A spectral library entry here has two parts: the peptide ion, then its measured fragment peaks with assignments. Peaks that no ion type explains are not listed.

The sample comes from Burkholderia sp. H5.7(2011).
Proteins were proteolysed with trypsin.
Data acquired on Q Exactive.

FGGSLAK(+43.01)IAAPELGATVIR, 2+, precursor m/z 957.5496
175.119: 88 y1
243.147: 25 internal AK(+43.01)
262.120: 19 b3
288.203: 23 y2
315.168: 21 internal GGSL
331.140: 47 b4-H2O
349.151: 31 b4
356.230: 54 internal LAK(+43.01)
434.240: 55 a5
444.222: 68 b5-H2O
462.235: 51 b5
488.322: 18 y4
505.276: 21 a6
515.264: 86 b6-H2O
533.271: 99 b6
616.372: 64 y6
686.362: 25 b7-H2O
687.343: 98 b7-NH3
704.372: 21 b7
729.463: 88 y7
774.457: 92 y15-H2O++
800.432: 55 b8-NH3
871.468: 28 b9-NH3
888.482: 18 b9
942.501: 20 b10-NH3
955.558: 1000 y9
1026.597: 537 y10
1097.635: 998 y11
1210.717: 627 y12
1364.781: 75 y13-NH3
1381.817: 121 y13
1435.821: 30 y14-NH3
Confidence in the match: 90%

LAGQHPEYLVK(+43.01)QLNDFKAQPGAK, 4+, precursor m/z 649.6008
185.129: 514 b2
226.119: 177 internal QP
227.103: 178 internal PE
283.142: 304 internal QPG
323.147: 227 internal GQH
372.225: 1000 y4
394.186: 174 internal AGQH
423.748: 196 y8++
483.262: 176 y5-NH3
507.269: 220 b5
538.285: 188 y10++
571.323: 444 y6
594.817: 312 y11++
658.852: 288 y12++
699.413: 193 y7
735.892: 304 y13-NH3++
744.405: 169 y13++
785.422: 194 y20+++
846.486: 250 y8
896.426: 646 b8
961.511: 229 y9
1009.515: 483 b9
1036.544: 181 y18-NH3++
1075.556: 463 y10
1108.579: 228 b10
1188.640: 322 y11
1316.685: 151 y12
Confidence in the match: 90%